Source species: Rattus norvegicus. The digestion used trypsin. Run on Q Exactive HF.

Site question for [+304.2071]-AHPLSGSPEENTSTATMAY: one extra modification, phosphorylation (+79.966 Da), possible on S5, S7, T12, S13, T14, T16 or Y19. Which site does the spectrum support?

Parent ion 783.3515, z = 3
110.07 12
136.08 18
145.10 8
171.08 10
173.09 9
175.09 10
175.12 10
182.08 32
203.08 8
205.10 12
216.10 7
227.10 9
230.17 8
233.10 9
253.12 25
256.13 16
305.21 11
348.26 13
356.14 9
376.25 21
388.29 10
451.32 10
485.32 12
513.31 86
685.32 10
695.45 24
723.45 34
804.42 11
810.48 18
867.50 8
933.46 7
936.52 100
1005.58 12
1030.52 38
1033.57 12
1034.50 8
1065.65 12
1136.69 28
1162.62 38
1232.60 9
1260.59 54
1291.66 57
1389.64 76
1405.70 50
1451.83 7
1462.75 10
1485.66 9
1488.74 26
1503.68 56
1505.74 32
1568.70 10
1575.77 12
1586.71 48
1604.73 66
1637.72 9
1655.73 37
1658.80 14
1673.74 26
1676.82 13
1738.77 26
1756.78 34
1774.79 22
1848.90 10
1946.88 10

b5 at 810.48 and b6 at 867.50: consistent with S7, not with S5. b9 at 1260.59, b10 at 1389.64 and b11 at 1503.68 can be explained by S7 but not by T12. Judged by b10 at 1389.64, b11 at 1503.68 and b12 at 1604.73, the fit is to S7 and not to S13. S7 is the site: [+304.2071]-AHPLSGS[+79.9663]PEENTSTATMAY.

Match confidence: near certain
Fragment annotation: 936.52 = b7-H3PO4, 513.31 = b2, 1389.64 = b10, 1604.73 = b12, 1291.66 = b10-H3PO4, 1503.68 = b11, 1260.59 = b9, 1405.70 = b11-H3PO4, 1586.71 = b12-H2O, 1162.62 = b9-H3PO4, 723.45 = b4, 182.08 = y1, 1673.74 = b13-H2O, 253.12 = y2, 695.45 = a4, 1774.79 = b14-H2O, 376.25 = b1, 136.08 = imm Y, 810.48 = b5, 348.26 = a1, 205.10 = int TM-CO, 485.32 = a2, 110.07 = imm H, 1033.57 = b8-H3PO4, 305.21 = cleaved tag, 1946.88 = b16-H2O, 175.09 = int MA-CO, 1232.60 = a9, 233.10 = int TM, 1485.66 = b11-H2O, 173.09 = int TA, 227.10 = int PE, 356.14 = int PEE, 203.08 = int MA, 145.10 = int TA-CO, 867.50 = b6, 1034.50 = b7, 216.10 = int NT